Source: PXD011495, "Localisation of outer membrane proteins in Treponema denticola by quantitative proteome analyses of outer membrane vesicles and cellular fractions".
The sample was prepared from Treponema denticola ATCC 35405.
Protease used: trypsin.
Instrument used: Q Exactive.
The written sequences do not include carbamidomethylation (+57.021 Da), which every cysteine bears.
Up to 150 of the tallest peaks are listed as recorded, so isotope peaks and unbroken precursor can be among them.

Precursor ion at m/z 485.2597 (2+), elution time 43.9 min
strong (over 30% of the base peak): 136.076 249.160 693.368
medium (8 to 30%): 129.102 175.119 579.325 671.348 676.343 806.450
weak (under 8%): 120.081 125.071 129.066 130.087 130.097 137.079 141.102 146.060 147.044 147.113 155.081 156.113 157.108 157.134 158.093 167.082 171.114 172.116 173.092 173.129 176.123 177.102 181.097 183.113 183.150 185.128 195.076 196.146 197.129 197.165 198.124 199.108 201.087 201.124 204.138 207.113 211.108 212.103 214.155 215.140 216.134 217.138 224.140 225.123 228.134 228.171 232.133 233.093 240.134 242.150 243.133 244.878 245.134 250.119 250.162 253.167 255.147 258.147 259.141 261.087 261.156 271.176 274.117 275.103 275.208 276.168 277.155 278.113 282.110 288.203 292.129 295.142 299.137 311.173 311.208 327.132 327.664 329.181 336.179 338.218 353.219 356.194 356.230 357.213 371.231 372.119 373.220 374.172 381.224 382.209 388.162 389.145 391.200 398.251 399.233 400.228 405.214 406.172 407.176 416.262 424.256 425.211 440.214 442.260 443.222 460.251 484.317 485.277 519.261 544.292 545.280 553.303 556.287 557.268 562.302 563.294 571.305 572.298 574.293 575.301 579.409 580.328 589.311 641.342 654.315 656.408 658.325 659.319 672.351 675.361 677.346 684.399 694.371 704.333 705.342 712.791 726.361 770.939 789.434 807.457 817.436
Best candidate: YINYQLR (very high)
Mods: none; Formula: C45H68N12O12; Monoisotopic mass: 968.5080 Da; Mass error: -3.2 ppm; Backbone bonds with an ion: 6 of 6; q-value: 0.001; Protein's organism: Treponema denticola; Measured neutral mass: 968.505 Da; Stretches of unproven order: none
Fragment matches: 136.076 imm(Y); 137.079 imm(Y) isotope; 157.108 y1-H2O; 158.093 y1-NH3; 175.119 y1; 176.123 y1 isotope; 214.155 internal-QL-CO; 228.134 internal-IN; 242.150 internal-QL; 249.160 a2; 250.119 internal-NY-CO; 250.162 a2 isotope; 259.141 b2-H2O; 271.176 y2-NH3; 277.155 b2; 278.113 internal-NY; 288.203 y2; 292.129 internal-YQ; 374.172 b3-NH3; 391.200 b3; 398.251 y3-H2O; 399.233 y3-NH3; 405.214 internal-YQL; 406.172 internal-NYQ; 407.176 internal-NYQ isotope; 416.262 y3; 562.302 y4-NH3; 579.325 y4; 580.328 y4 isotope; 676.343 y5-NH3; 677.346 y5-NH3 isotope; 693.368 y5; 694.371 y5 isotope; 806.450 y6; 807.457 y6 isotope
Further peaks fit a co-eluting peptide: AEKIELVPNSPTR (3+), giving 201.087 b2; 276.168 y2; 329.181 b3; 373.220 y3; 460.251 y4; 571.305 b5; 574.293 y5; 671.348 y6